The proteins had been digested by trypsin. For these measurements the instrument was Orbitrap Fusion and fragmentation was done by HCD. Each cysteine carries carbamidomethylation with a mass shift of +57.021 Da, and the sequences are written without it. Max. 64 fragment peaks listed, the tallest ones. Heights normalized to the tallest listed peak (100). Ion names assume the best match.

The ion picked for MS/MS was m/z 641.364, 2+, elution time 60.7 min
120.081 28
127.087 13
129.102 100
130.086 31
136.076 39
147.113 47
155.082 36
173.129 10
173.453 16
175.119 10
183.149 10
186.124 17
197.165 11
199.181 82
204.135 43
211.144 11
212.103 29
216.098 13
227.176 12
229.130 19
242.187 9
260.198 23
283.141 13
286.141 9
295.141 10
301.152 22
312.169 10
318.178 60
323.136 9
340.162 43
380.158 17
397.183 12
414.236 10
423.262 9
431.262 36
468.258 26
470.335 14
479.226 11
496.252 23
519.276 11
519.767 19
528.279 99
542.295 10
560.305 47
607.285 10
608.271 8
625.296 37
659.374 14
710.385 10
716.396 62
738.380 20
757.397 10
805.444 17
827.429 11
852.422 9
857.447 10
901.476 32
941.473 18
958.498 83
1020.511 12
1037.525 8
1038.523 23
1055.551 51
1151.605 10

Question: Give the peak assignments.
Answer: internal PG-CO 127.087, y1-H2O 129.102, y1-NH3 130.086, y1 147.113, internal PG 155.082, internal IP-CO 183.149, y2-H2O 186.124, a2 199.181, y2 204.135, internal IP 211.144, internal PGG 212.103, b2 227.176, internal GVE 286.141, y3-NH3 301.152, y3 318.178, internal PGGQ 340.162, internal PGGQG 397.183, y4-NH3 414.236, y4 431.262, internal PGGQGV 496.252, y11-H2O 2+ 519.276, y11-NH3 2+ 519.767, y11 2+ 528.279, y5-H2O 542.295, y5 560.305, y6 659.374, y7 716.396, y8-NH3 827.429, y9 901.476, y10-NH3 941.473, y10 958.498, y11-NH3 1038.523, y11 1055.551, y12-NH3 1151.605

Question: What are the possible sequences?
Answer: LIPGGQGVEINGK, probability 0.99

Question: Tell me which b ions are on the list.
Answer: b2.

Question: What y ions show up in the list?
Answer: y1, y2, y3, y4, y5, y6, y7, y9, y10 and y11.

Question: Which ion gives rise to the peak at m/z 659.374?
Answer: m/z 659.374 is identified as y6, representing the last 6 residues (VEINGK), charge 1+.